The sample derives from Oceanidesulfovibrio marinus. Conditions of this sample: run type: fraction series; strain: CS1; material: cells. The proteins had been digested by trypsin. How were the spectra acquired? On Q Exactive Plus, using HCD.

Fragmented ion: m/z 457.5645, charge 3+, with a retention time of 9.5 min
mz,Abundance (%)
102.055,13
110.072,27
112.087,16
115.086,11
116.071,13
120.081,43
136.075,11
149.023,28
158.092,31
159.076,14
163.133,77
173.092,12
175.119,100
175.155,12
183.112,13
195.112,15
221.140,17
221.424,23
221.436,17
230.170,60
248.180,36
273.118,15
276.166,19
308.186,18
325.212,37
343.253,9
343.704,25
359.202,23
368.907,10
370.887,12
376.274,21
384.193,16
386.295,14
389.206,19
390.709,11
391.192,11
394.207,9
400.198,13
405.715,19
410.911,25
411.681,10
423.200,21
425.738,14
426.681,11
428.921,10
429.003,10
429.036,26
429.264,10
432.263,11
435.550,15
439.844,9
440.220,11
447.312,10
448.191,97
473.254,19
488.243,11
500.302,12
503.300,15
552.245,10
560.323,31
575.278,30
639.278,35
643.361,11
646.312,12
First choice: [+229.1629]-TTAGTASEM[+15.9949]TR
Match confidence: near certain
Modified residues: a TMT 6/10/11-plex tag on the N-terminus and oxidation on M9
Chemical formula: C51[13C]4H96N15[15N]O22S
Error: +0.5 ppm
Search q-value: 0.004
Protein: Iron-containing alcohol dehydrogenase (DQK91_21595, A0A6P1Z9T4)
Annotation:
mz,ion
175.119,y1
276.166,y2
423.200,y3
552.245,y4
639.278,y5
432.263,b2
503.300,b3
560.323,b4
158.092,y1-NH3
359.202,y3-CH4SO
488.243,y4-CH4SO
575.278,y5-CH4SO
646.312,y6-CH4SO
643.361,b5-H2O
102.055,E immonium
112.087,R-NH3 immonium
230.170,cleaved tag